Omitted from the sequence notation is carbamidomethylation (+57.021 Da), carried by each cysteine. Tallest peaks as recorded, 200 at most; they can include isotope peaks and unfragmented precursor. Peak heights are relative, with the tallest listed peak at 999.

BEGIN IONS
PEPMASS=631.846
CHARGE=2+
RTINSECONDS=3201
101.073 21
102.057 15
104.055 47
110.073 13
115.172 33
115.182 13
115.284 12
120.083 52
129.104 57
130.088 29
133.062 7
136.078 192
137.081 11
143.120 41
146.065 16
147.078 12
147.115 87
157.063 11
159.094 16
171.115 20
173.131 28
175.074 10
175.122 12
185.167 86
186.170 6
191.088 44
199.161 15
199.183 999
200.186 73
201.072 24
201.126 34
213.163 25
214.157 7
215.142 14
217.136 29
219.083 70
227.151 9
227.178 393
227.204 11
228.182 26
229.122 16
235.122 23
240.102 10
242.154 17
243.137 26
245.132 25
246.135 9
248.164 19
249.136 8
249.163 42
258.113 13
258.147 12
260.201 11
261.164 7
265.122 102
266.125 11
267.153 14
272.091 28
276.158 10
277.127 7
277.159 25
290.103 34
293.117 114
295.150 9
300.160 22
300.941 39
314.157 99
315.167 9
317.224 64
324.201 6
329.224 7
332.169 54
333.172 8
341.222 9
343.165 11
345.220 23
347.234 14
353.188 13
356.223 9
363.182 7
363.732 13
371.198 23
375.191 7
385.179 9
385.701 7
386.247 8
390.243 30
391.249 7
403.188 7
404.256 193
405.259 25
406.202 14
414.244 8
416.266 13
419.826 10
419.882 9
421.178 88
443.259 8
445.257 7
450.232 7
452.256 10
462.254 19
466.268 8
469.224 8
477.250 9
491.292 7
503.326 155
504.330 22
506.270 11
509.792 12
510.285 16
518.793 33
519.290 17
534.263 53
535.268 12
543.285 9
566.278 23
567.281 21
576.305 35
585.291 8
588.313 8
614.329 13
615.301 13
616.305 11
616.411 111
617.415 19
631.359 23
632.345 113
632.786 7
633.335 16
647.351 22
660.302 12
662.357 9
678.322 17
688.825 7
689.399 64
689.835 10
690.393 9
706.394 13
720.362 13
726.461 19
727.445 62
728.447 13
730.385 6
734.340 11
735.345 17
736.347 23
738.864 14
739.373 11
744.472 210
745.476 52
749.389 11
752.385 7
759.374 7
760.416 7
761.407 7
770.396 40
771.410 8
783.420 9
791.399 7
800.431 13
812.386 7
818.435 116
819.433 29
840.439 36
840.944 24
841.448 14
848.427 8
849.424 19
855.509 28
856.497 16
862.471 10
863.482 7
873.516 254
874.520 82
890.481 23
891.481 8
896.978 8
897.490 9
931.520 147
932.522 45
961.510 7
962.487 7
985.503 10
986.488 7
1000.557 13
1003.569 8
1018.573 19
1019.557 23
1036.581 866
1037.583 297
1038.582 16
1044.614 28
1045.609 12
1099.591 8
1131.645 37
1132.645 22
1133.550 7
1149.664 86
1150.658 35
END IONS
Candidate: MSILELNDVTK
Conf.: fairly high
Intensity explained: 14%
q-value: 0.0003
Source protein: Putative hemin import ATP-binding protein HrtA (bceA, A0A1D2KUT7)
Location: 1-11
Measured neutral mass: 1261.677 Da
Residues the ladder does not order: N7-D8
Identified fragments: 102.057 E immonium, 104.055 M immonium, 129.104 y1-H2O, 130.088 y1-NH3, 147.115 y1, 191.088 a2, 201.072 b2-H2O, 219.083 b2, 248.164 y2, 314.157 b3-H2O, 329.224 y3-H2O, 332.169 b3, 333.172 b3 isotope, 347.234 y3, 445.257 b4, 466.268 y8++, 576.305 y5, 689.399 y6, 783.420 b7-H2O, 800.431 y7-H2O, 818.435 y7, 819.433 y7 isotope, 931.520 y8, 932.522 y8 isotope, 1044.614 y9, 1045.609 y9 isotope, 1131.645 y10, 1132.645 y10 isotope
Likely also present: IIYEQIVSGLK/2 at m/z 631.88, with 227.178 b2, 260.201 y2, 317.224 y3, 390.243 b3, 404.256 y4, 503.326 y5, 519.290 b4, 616.411 y6, 647.351 b5, 744.472 y7, 873.516 y8, 1036.581 y9, 1149.664 y10

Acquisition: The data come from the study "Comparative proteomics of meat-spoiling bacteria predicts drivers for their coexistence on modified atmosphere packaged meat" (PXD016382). Experimental condition: material: bacterial cells; medium: meat simulation medium; time: exponential growth phase. Enzymatic digestion was performed using trypsin. The spectra come from Q Exactive HF-X, and fragmentation was by HCD.